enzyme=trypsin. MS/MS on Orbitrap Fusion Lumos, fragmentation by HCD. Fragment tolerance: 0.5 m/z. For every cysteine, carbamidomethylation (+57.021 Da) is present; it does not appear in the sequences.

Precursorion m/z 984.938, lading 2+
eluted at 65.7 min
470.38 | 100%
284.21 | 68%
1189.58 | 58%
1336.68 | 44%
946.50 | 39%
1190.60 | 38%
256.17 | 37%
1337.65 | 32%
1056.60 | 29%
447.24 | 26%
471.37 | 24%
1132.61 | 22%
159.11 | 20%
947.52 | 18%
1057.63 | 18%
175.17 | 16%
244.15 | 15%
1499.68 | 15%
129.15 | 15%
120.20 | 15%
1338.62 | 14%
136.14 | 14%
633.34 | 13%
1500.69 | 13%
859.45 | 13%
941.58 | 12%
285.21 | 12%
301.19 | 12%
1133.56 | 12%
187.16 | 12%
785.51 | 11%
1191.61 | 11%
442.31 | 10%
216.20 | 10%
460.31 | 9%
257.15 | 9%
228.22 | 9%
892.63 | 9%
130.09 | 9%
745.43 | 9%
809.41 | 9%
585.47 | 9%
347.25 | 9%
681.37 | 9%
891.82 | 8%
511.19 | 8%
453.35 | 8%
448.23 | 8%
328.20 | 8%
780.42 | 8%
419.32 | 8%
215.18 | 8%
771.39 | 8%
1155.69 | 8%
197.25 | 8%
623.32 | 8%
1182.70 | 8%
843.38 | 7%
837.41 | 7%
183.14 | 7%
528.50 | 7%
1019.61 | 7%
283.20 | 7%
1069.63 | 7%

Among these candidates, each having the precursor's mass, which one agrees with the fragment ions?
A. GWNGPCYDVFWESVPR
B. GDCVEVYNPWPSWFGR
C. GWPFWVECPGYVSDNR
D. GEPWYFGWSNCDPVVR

It is D, GEPWYFGWSNCDPVVR. For the b and y ions, the match counts are 3 for A, 1 for B, 2 for C and 17 for D.

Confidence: 99%
What each peak is: 175.17 y1 | 470.38 y4 | 585.47 y5 | 745.43 y6 | 859.45 y7 | 946.50 y8 | 1132.61 y9 | 1189.58 y10 | 1336.68 y11 | 843.38 y13(2+) | 187.16 b2 | 284.21 b3 | 633.34 b5 | 780.42 b6 | 837.41 b7 | 453.35 y4-NH3 | 256.17 a3 | 442.31 a4 | 809.41 a7 | 1499.68 b12 or y12 | 120.20 immonium F | 136.14 immonium Y | 471.37 y4 isotope | 947.52 y8 isotope | 1133.56 y9 isotope | 1190.60 y10 isotope | 1337.65 y11 isotope